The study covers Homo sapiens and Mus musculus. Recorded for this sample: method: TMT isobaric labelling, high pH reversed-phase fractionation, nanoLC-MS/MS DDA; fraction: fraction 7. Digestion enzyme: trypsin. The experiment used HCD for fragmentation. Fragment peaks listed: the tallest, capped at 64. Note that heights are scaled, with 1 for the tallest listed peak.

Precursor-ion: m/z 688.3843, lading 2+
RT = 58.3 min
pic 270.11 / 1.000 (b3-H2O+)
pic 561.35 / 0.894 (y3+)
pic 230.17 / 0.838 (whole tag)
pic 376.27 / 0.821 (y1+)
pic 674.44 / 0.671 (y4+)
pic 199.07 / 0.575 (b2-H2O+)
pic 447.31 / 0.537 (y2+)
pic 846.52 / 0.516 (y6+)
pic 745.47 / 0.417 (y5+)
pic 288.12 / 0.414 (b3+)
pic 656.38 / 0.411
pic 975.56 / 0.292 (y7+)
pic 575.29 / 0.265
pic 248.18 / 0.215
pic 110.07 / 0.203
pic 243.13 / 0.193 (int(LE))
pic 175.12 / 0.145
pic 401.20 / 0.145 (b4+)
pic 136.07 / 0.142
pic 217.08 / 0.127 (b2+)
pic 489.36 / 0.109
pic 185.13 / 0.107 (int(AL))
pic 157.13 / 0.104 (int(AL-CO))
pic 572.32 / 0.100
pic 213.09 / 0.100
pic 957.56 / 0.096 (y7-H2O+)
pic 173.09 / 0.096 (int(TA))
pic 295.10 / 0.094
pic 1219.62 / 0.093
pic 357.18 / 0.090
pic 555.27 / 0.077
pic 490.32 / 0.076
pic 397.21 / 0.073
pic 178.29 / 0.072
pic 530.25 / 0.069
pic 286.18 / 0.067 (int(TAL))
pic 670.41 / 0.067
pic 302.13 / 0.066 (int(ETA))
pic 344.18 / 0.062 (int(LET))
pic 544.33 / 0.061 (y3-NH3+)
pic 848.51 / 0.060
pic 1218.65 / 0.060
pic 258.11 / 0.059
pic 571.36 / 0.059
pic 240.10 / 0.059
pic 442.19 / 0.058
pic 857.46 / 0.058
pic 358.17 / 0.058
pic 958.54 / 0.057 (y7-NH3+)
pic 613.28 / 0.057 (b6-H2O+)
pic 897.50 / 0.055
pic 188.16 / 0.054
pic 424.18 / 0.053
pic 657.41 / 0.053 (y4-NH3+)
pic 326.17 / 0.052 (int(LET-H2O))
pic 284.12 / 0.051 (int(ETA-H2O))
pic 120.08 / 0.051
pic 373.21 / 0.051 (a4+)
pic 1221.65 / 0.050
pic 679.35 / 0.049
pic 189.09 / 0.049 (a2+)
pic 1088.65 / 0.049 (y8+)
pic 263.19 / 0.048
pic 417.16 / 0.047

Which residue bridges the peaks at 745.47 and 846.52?
The two peaks differ by 101.05; this matches threonine (T), residue mass 101.05.

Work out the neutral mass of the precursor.
Multiplying (m/z − 1.00728) by 2 gives a neutral mass of 1374.754 Da.

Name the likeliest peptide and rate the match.
- DTALETALNAK[TMT6plex], high

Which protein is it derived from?
SWI/SNF-related matrix-associated actin-dependent regulator of chromatin subfamily A member 4 (SMARCA4, P51532, Homo sapiens), residues 427 to 437 (other genes whose proteins hold it: 1).

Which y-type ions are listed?
y1, y2, y3, y4, y5, y6, y7 and y8.

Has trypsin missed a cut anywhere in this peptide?
No missed cleavages.